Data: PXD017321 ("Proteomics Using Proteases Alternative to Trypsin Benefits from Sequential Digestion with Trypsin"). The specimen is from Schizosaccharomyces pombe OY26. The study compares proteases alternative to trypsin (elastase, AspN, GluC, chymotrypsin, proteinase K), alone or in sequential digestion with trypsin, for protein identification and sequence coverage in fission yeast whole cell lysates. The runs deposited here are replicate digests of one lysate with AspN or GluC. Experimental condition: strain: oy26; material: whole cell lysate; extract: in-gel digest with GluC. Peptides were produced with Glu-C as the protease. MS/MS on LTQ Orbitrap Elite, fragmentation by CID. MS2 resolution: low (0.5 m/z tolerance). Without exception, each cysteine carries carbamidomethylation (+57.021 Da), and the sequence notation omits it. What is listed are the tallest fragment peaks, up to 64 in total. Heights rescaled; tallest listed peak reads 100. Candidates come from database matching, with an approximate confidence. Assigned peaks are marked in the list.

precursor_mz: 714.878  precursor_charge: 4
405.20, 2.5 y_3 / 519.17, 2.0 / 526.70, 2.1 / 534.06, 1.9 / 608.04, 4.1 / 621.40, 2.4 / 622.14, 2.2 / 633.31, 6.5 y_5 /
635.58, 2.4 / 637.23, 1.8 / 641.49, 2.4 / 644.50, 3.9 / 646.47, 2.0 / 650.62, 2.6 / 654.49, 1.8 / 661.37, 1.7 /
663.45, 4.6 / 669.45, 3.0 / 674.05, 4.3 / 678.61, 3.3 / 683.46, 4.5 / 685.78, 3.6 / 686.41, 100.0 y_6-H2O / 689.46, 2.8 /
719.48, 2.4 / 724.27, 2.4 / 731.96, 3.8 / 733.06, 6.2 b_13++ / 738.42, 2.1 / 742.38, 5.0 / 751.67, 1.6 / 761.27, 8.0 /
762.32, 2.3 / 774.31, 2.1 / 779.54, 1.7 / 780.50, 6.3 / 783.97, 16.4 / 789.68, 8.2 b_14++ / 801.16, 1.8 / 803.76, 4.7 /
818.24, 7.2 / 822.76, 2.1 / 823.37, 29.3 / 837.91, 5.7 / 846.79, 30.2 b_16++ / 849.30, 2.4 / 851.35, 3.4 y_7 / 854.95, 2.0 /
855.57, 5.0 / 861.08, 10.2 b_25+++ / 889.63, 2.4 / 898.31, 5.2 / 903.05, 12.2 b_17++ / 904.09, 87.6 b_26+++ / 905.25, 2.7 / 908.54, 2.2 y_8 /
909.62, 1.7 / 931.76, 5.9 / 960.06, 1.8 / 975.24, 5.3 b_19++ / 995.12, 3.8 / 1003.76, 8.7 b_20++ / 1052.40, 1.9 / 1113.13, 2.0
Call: KVSYPVIIRSAYSLGGLGSGFANNKEE
Reliability: 99%
Elemental formula: C128H202N34O40
Explained intensity: 59%
Protein: Carbamoyl phosphate synthase arginine-specific large chain, mitochondrial (arg4, O94313)
Position in protein: 240-266
Species: Schizosaccharomyces pombe
Residues the ladder does not order: K1-S13, G18-S19, F21-A22